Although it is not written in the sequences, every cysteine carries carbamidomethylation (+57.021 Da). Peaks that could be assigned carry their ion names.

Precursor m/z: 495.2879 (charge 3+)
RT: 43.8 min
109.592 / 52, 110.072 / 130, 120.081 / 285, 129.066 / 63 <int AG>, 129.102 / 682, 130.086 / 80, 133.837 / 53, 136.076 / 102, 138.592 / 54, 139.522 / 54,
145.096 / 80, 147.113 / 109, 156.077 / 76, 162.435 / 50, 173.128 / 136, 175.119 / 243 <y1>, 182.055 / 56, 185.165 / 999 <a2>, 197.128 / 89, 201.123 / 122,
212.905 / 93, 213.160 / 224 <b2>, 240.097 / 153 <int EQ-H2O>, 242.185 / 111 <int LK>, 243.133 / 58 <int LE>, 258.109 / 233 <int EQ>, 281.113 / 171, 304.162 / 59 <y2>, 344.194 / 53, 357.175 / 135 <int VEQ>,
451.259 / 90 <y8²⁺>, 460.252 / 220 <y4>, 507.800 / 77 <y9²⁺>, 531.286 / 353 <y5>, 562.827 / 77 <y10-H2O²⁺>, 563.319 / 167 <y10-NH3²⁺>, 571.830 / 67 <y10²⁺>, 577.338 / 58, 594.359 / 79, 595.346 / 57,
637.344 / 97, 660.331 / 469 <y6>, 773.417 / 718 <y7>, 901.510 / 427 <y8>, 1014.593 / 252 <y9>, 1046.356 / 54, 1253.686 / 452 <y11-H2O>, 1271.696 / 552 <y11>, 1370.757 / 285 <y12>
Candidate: LVEQLKLEAGVER - 0.99
Theoretical neutral mass: 1482.8406 Da | Mass error: +0.9 ppm | Explained intensity: 69% | Bond coverage: 11 of 12 | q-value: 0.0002 | Residues the ladder does not order: G10-V11

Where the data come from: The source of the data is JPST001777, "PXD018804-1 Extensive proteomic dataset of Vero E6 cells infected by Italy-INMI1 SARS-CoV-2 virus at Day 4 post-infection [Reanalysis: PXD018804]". Sample conditions: organism: Chlorocebus sabaeus and SARS-CoV-2; strain: Vero E6 cells; virus isolate Italy-INMI1; material: cells; treatment: SARS-CoV-2 infection; dose: multiplicity of infection 0.01; time: 4 days post-infection. The digestion used trypsin. The instrument used was Q Exactive HF.